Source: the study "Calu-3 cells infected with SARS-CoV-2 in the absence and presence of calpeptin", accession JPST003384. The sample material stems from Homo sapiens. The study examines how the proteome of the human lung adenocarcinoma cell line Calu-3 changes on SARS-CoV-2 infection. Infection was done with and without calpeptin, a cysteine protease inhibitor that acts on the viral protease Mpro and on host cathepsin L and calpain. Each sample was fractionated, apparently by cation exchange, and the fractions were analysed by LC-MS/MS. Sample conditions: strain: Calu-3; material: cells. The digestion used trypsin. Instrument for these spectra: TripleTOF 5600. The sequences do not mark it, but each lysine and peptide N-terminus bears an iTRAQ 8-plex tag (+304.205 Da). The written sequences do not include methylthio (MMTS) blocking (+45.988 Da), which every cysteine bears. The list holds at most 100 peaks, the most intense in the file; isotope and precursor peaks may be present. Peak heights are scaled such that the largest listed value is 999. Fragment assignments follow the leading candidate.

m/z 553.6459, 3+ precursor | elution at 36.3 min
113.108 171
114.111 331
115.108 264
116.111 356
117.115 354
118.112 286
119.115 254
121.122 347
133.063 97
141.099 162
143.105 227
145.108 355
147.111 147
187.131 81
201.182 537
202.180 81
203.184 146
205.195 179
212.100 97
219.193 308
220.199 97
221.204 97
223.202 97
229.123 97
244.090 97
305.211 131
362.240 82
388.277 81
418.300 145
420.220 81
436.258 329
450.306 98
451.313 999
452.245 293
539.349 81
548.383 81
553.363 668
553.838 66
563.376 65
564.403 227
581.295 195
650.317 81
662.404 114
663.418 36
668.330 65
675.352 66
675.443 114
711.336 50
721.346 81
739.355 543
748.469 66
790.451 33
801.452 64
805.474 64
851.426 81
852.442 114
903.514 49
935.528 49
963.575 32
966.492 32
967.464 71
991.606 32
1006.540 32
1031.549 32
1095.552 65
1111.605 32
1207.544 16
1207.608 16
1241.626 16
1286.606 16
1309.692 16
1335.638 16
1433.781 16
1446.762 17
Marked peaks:
- y1 +K, 451.313
- y2 +L, 564.403
- y6, 991.606
- b1 +M(+15.99), 452.245
- b2 +E, 581.295
- b3 +S, 668.330
- b4 +A, 739.355
- b5 +L, 852.442
- b6 +D, 967.464
- y3-NH3, 675.443
- y4-NH3, 790.451
- b3-H2O, 650.317
- b4-H2O, 721.346
- tag ion, 305.211
- reporter, 113.108
- reporter, 114.111
- reporter, 115.108
- reporter, 116.111
- reporter, 117.115
- reporter, 118.112
- reporter, 119.115
- reporter, 121.122
First choice: M(+15.99)ESALDQLK - 0.99
Elemental formula: C57[13C]14H123N17[15N]2O23S | Mass error: -0.7 ppm | Bonds covered: 8 of 8 | Order not shown by the fragments: none